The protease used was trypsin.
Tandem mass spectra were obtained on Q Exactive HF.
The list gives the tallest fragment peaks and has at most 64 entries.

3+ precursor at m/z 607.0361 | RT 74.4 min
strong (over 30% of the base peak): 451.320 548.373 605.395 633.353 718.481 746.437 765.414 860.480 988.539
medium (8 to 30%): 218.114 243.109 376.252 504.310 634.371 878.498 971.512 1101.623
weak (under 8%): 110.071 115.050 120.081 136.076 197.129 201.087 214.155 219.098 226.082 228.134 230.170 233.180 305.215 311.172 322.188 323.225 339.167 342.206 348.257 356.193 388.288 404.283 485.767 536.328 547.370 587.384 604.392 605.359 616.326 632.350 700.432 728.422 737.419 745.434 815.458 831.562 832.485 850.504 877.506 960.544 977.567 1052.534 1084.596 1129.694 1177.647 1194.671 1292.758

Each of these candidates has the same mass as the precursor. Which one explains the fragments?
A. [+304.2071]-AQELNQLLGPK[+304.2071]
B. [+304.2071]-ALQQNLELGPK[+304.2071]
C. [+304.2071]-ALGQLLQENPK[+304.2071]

Answer: A
Looking at matched b and y ions, we get 12 for A, 6 for B and 3 for C.

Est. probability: 0.99
What each peak is:
internal LN 228.13
internal NQ 243.11
intact tag 305.22
a1 348.26
internal LNQ 356.19
b1 376.25
y1 451.32
b2 504.31
y2 548.37
y3-18 587.38
a3 605.36
y3 605.40
b3-17 616.33
b3 633.35
y4 718.48
b4-18 728.42
b4 746.44
y5 831.56
a5 832.49
b5 860.48
a6 960.54
b6-17 971.51
b6 988.54
b7-17 1084.60
b7 1101.62